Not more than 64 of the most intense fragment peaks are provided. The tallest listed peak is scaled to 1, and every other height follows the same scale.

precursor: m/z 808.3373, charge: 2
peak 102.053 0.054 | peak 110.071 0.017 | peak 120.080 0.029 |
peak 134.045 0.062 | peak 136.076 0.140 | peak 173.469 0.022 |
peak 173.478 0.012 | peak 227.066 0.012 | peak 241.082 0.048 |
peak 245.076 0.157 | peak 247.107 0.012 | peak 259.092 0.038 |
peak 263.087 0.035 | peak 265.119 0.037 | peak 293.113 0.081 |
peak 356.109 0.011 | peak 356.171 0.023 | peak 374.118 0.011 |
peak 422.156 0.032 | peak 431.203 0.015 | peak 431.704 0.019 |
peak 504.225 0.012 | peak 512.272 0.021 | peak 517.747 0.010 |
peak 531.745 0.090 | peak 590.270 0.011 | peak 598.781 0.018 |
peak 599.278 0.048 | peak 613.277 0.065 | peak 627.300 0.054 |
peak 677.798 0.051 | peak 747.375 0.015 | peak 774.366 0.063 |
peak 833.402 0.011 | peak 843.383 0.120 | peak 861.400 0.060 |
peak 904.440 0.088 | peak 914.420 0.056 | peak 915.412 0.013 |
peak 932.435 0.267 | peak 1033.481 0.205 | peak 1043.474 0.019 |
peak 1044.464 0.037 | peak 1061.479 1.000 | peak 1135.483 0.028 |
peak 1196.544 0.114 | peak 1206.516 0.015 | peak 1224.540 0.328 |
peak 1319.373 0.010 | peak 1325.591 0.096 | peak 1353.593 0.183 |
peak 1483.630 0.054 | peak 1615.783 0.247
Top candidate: FAHRDFSAEYEED
Probability: 99%
Modifications: none | Monoisotopic mass: 1614.6587 Da | Error: +0.9 ppm | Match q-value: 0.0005 | Source protein: Apolipoprotein B-100 (APOB, P04114) | Location: 3949-3961 | Precursor neutral mass: 1614.660 Da
Fragment annotation: 110.07 Imm-H; 120.08 Imm-F; 134.05 y1; 136.08 Imm-Y; 241.08 internal-EE-H2O; 245.08 y2-H2O; 259.09 internal-EE; 263.09 y2; 265.12 internal-EY-CO; 293.11 internal-EY; 356.17 b3; 374.12 y3-H2O; 422.16 internal-EYE; 431.20 b7++; 512.27 b4; 627.30 b5; 774.37 b6; 833.40 a7; 843.38 b7-H2O; 861.40 b7; 904.44 a8; 914.42 b8-H2O; 915.41 b8-NH3; 932.44 b8; 1033.48 a9; 1043.47 b9-H2O; 1061.48 b9; 1196.54 a10; 1224.54 b10; 1325.59 a11; 1353.59 b11

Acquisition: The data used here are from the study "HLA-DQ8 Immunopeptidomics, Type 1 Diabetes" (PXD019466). This one is from Homo sapiens. Cells lysed, HLA-DQ purified with anti-DQ antibody (SPV-L3), peptides eluted with acetic acid, RP-HPLC fractionated, concatenated fractions analysed by nanoLC on Orbitrap Fusion, data-dependent acquisition. Recorded for this sample: material: B lymphoblastoid cells (EBV-transformed), HLA-DQ8 immunopurified peptides; extract: anti-HLA-DQ immunoaffinity, acid elution. Digestion: none; peptides measured without protease treatment. Note that the instrument was Orbitrap Fusion.